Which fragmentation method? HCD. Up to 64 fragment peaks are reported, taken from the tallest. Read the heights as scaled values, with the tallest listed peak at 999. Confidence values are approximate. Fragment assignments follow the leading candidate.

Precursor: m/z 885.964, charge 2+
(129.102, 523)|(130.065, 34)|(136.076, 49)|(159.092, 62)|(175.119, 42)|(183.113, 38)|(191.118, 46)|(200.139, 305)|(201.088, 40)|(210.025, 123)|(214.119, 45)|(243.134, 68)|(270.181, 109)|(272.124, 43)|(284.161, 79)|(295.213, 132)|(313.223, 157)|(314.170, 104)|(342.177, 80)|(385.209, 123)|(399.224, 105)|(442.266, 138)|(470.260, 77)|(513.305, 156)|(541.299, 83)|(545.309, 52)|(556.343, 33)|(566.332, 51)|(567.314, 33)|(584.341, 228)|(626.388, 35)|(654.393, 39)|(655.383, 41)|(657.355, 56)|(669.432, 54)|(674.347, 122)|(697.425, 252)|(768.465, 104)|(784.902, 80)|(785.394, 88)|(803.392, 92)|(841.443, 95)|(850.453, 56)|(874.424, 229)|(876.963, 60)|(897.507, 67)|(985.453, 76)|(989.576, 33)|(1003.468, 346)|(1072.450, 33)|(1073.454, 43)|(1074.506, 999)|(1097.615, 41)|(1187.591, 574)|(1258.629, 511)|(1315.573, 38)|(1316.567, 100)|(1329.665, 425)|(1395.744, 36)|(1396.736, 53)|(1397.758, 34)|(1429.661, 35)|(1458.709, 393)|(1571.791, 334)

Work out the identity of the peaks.
ion	m/z
b2-NH3	183.113
b2	200.139
internal EA	201.088
internal LE	243.134
internal EAA	272.124
b3-H2O	295.213
b3	313.223
y3-H2O	314.170
internal LEAA	385.209
b4	442.266
b5	513.305
y5	545.309
a6	556.343
b6-H2O	566.332
b6-NH3	567.314
b6	584.341
a7	669.432
y6	674.347
b7	697.425
b8	768.465
b15^2	784.902
y7	803.392
b16^2	841.443
y16^2	850.453
y8	874.424
p-H2O^2	876.963
b9	897.507
y9-H2O	985.453
y9	1003.468
y10	1074.506
y11	1187.591
y12	1258.629
y13	1329.665
y14	1458.709
y15	1571.791

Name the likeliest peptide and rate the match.
AKLEAAIAEAEERGELA
P(correct): 0.99

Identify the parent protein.
Keratin, type II cytoskeletal 7 (KRT7, P08729), residues 330 to 346.

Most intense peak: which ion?
The ion observed at m/z 1074.506 is y10. It represents the last 10 residues (AEAEERGELA), charge 1+.